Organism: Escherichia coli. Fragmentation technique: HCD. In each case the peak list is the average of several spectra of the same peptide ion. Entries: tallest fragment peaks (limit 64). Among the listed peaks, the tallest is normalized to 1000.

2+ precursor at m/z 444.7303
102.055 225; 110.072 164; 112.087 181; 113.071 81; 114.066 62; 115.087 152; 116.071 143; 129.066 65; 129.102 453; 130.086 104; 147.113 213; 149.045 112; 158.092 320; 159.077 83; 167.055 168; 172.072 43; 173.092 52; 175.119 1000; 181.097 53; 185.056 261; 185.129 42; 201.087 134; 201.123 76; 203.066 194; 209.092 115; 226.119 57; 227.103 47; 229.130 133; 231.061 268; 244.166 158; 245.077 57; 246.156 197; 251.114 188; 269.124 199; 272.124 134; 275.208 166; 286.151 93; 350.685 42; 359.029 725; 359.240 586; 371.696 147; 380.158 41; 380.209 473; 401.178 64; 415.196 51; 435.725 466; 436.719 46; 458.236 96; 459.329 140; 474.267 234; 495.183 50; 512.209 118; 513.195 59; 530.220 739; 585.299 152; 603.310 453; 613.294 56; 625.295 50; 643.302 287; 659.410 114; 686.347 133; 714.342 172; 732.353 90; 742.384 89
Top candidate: EREDLAR, probability 99%
Modifications: none; Formula: C35H61N13O14; Cleavages seen: 6 of 6; Protein match: Phage shock protein A (pspA, P0AFM6); Position in protein: 82-88; Taxon: Escherichia coli; Order taken from the database: none
Explained peaks: [(175.12, "y1"), (246.16, "y2"), (359.24, "y3"), (474.27, "y4"), (603.31, "y5"), (380.21, "y6²⁺"), (286.15, "b2"), (415.20, "b3"), (530.22, "b4"), (643.30, "b5"), (714.34, "b6"), (158.09, "y1-NH3"), (229.13, "y2-NH3"), (585.30, "y5-H2O"), (742.38, "y6-NH3"), (371.70, "y6-NH3²⁺"), (269.12, "b2-NH3"), (512.21, "b4-H2O"), (513.20, "b4-NH3"), (625.30, "b5-H2O"), (102.06, "a1"), (686.35, "a6"), (435.73, "prec-H2O²⁺"), (185.13, "int LA"), (245.08, "int ED"), (401.18, "int RED"), (112.09, "imm. R-NH3")]